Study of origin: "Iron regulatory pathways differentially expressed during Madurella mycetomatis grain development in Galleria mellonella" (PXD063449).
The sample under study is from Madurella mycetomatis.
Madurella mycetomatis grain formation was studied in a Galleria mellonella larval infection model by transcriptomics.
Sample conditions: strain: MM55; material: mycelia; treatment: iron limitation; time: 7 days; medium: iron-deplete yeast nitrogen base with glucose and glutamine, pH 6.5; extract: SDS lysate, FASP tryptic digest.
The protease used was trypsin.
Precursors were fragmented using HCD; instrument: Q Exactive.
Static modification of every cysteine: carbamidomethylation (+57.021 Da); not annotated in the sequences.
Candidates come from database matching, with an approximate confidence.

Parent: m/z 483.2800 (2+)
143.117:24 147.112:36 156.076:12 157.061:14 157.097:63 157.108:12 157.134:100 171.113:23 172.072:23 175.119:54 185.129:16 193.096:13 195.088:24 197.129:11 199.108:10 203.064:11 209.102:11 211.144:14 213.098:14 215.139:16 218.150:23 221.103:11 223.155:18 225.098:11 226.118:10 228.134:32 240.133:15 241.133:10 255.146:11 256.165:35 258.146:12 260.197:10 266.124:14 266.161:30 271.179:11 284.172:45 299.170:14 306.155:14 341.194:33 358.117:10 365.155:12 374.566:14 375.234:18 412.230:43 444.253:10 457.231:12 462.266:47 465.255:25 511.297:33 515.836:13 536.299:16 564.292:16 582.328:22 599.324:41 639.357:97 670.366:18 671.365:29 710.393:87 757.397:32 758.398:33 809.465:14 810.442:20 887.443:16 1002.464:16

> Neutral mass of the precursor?
964.545 Da, from (m/z − 1.00728) × 2.

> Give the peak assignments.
{"y1 +K": 147.112, "y2 +H": 284.172, "y3 +G": 341.194, "y4 +A": 412.230, "y5 +V": 511.297, "y7 +GA": 639.357, "y8 +A": 710.393, "y9 +V": 809.465, "b2 +GV": 157.097, "b3 +V": 256.165, "y2-H2O": 266.161, "int. VAG": 228.134, "int. AGH": 266.124, "int. VAGA": 299.170}

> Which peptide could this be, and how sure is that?
GVVAGAVAGHK
Reliability: 99%

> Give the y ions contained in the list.
y1, y2, y3, y4, y5, y7, y8 and y9.

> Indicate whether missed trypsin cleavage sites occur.
No missed cleavages.

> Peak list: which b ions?
b2 and b3.

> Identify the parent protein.
Autolysin (MMYC01_205890, A0A175W488), residues 108 to 118.